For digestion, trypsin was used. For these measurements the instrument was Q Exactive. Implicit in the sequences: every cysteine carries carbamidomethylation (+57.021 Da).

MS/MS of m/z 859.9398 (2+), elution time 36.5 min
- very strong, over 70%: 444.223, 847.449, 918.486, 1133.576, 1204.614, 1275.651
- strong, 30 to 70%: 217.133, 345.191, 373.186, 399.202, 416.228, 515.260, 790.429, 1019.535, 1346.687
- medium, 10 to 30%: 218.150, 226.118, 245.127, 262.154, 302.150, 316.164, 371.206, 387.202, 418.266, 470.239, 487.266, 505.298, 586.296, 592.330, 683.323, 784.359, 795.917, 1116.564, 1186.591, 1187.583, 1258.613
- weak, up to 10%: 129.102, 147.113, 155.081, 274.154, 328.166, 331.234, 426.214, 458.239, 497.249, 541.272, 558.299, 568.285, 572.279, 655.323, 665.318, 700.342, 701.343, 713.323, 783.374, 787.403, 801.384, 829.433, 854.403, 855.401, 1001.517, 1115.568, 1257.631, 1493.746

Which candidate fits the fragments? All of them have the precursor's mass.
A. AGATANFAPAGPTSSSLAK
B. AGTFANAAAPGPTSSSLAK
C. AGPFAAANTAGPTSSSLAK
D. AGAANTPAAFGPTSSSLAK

(C)
In terms of matched b and y ions, the counts are 11 for A, 9 for B, 22 for C and 9 for D.

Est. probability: 0.99
Labelled peaks: [(129.102, "y1-H2O"), (147.113, "y1"), (155.081, "int GP"), (217.133, "int PF-CO"), (218.150, "y2"), (226.118, "b3"), (245.127, "int PF"), (302.150, "int GPF"), (316.164, "int PFA"), (331.234, "y3"), (345.191, "a4"), (373.186, "b4"), (387.202, "int PFAA"), (416.228, "a5"), (418.266, "y4"), (426.214, "b5-H2O"), (444.223, "b5"), (458.239, "int PFAAA"), (487.266, "a6"), (497.249, "b6-H2O"), (505.298, "y5"), (515.260, "b6"), (558.299, "a7"), (568.285, "b7-H2O"), (572.279, "int PFAAAN"), (586.296, "b7"), (592.330, "y6"), (700.342, "b8"), (783.374, "b9-H2O"), (784.359, "b9-NH3"), (790.429, "y8"), (801.384, "b9"), (829.433, "y9-H2O"), (847.449, "y9"), (855.401, "b10-NH3"), (918.486, "y10"), (1001.517, "y11-H2O"), (1019.535, "y11"), (1115.568, "y12-H2O"), (1133.576, "y12"), (1187.583, "y13-NH3"), (1204.614, "y13"), (1257.631, "y14-H2O"), (1275.651, "y14"), (1346.687, "y15"), (1493.746, "y16")]